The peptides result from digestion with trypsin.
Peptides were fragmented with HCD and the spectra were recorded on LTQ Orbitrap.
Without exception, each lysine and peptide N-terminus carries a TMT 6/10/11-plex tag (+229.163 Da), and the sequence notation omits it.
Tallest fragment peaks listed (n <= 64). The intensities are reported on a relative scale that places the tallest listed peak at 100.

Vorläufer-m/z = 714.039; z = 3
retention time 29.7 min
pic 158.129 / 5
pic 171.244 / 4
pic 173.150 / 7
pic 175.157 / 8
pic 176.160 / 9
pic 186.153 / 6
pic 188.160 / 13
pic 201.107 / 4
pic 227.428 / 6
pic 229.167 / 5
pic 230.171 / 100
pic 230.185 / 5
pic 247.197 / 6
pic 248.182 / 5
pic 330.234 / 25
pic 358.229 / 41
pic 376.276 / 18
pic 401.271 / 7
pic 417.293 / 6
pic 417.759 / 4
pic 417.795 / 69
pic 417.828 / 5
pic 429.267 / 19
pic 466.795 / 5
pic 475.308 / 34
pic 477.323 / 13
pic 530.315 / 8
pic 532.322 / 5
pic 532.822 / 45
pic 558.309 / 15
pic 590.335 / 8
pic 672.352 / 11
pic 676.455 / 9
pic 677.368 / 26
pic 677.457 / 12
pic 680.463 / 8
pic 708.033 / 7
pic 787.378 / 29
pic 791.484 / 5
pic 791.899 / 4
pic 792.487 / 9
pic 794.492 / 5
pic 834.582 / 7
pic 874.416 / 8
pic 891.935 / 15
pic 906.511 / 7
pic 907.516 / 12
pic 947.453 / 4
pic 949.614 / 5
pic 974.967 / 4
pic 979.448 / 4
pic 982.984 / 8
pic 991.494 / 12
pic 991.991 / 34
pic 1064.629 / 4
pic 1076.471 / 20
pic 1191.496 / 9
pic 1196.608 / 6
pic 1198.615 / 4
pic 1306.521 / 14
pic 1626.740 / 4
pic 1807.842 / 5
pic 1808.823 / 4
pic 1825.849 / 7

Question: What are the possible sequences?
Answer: {"QAENDSSN[+0.9840]DDKTK": "99%"}

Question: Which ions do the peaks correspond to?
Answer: [(230.171, "whole tag"), (330.234, "a1+"), (358.229, "b1+"), (376.276, "y1+"), (401.271, "a2+"), (417.795, "y3++"), (429.267, "b2+"), (466.795, "y4-NH3++"), (475.308, "y4++"), (477.323, "y2+"), (530.315, "a3+"), (532.822, "y5++"), (558.309, "b3+"), (590.335, "y6++"), (672.352, "b4+"), (677.368, "y8++"), (708.033, "parent-H2O+++"), (787.378, "b5+"), (791.899, "y10++"), (834.582, "y3+"), (874.416, "b6+"), (891.935, "y12++"), (949.614, "y4+"), (1064.629, "y5+"), (1076.471, "b8+"), (1191.496, "b9+"), (1306.521, "b10+")]